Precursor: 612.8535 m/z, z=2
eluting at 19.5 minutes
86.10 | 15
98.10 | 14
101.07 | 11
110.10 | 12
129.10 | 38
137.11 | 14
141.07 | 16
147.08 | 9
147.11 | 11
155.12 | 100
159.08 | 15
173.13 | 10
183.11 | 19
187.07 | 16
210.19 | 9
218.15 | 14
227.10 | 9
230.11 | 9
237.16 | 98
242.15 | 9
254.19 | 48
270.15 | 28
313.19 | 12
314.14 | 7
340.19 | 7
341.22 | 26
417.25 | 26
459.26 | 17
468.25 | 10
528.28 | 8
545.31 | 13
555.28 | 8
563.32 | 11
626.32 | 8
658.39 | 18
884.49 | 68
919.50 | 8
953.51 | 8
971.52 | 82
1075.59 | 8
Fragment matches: none
Match: unidentified

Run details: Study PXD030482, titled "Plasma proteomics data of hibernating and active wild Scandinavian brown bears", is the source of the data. organism=Ursus arctos arctos. The sample: material: blood plasma (EDTA); extract: 50K MWCO filter permeate. The proteins had been digested by trypsin. Acquired on Q Exactive HF with HCD.